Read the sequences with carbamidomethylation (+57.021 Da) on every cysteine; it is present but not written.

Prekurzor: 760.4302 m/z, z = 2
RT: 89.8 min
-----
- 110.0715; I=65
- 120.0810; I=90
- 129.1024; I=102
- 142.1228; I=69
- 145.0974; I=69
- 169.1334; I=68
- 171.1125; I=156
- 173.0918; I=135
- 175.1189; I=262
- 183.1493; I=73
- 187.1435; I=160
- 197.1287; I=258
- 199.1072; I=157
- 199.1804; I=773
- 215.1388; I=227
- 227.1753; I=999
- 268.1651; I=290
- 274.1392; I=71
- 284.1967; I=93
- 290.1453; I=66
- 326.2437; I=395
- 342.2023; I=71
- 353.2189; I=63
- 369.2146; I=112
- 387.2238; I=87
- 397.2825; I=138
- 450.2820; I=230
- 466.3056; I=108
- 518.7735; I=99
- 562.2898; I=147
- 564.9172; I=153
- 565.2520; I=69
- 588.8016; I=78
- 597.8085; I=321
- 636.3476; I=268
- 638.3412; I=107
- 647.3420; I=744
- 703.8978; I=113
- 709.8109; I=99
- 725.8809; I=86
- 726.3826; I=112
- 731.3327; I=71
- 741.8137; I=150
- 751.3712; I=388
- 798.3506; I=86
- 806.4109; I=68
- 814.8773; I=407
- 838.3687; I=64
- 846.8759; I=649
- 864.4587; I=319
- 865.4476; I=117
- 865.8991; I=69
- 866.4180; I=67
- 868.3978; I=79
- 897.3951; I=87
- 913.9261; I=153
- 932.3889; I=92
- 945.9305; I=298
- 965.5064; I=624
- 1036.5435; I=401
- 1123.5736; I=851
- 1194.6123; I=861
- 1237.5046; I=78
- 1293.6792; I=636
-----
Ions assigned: 175.1189 [y1 +R], 450.2820 [y3 +KF], 636.3476 [y5 +AD], 751.3712 [y6 +D], 864.4587 [y7 +L], 965.5064 [y8 +T], 1036.5435 [y9 +A], 518.7735 [y9++], 1123.5736 [y10 +S], 562.2898 [y10++], 1194.6123 [y11 +A], 597.8085 [y11++], 1293.6792 [y12 +V], 647.3420 [y12++], 227.1753 [b2 +LI], 326.2437 [b3 +V], 397.2825 [b4 +A], 588.8016 [y11-H2O++], 638.3412 [y12-H2O++], 466.3056 [b5-H2O], 199.1804 [a2], 145.0974 [int. AT-CO], 171.1125 [int. VA], 173.0918 [int. AT], 187.1435 [int. TL-CO], 197.1287 [int. TL-H2O], 215.1388 [int. TL], 284.1967 [int. IVA], 120.0810 [F immonium]
Likeliest peptide: LIVASATLDADKFR (prob. 99%)
Modified residues: none | Molecular formula: C68H114N18O21 | Calculated monoisotopic mass: 1518.8406 Da | Error: +3.5 ppm | Matched intensity: 69% | From protein: Probable ATP-dependent RNA helicase DHX35 (DHX35, Q9H5Z1) | Observed mass: 1518.846 Da | Stretches of unproven order: A10-D11, K12-F13

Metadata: The sample was sourced from Homo sapiens. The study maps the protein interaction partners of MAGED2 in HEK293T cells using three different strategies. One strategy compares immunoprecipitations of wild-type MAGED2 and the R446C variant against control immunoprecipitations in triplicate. Conditions of this sample: strain: HEK293T; material: cells. Enzyme: trypsin. For these spectra the fragmentation method was HCD.